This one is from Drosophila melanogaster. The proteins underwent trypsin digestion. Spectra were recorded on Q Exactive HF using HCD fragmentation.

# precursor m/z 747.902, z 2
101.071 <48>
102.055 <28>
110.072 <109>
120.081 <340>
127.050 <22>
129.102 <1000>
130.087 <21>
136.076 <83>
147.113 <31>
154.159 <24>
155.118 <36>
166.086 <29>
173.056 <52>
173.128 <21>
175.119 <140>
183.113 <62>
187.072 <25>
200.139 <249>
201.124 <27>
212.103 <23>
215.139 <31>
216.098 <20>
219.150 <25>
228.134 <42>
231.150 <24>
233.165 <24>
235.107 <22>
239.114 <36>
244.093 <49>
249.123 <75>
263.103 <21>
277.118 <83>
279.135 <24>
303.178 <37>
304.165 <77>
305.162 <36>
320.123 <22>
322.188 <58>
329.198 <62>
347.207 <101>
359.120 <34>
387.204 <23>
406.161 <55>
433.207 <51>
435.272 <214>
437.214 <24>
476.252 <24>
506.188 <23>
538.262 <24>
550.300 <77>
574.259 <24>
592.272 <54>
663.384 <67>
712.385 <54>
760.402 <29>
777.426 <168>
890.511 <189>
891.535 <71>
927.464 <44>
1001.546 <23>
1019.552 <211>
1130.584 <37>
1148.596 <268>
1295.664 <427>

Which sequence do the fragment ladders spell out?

From precursor m/z 747.902 and charge 2+, the neutral mass comes to 1493.789 Da.

y ladder from the C-terminus, baseline water + proton = 19.018:
y1 175.119: +156.101 = R
y2 322.188: +147.069 = F
y3 435.272: +113.084 = L/I
y4 550.300: +115.028 = D
y5 663.384: +113.084 = L/I
y6 777.426: +114.042 = N
y7 890.511: +113.085 = L/I
y8 1019.552: +129.041 = E
y9 1148.596: +129.044 = E
y10 1295.664: +147.068 = F
The last y ion falls 199.13 short of MH+, which corresponds to perhaps A + K (order unknown)

b ions read from the N-terminal end; the starting point is a proton (1.007):
b2 200.139: +199.132 = perhaps A + K (order unknown)
b3 347.207: +147.068 = F
b4 476.252: +129.045 = E

Combined: {199.132}FEELNLDLFR. These steps give only the mass of each gap. L = Leu or Ile.

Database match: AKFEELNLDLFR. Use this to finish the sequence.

199.132: AK, 199.132 by calculation
The whole peptide comes to 1493.788 Da, against 1493.789 measured.

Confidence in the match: 99%
Matched peaks: 1295.664 y10; 120.081 Imm-F; 1148.596 y9; 200.139 b2; 435.272 y3; 1019.552 y8; 890.511 y7; 777.426 y6; 175.119 y1; 347.207 b3; 277.118 int(FE); 550.300 y4; 249.123 int(FE-CO); 663.384 y5; 183.113 b2-NH3; 329.198 b3-H2O; 322.188 y2; 406.161 int(FEE); 712.385 y11 2+; 228.134 int(LN); 1130.584 y9-H2O; 305.162 y2-NH3; 760.402 y6-NH3; 102.055 Imm-E; 476.252 b4; 1001.546 y8-H2O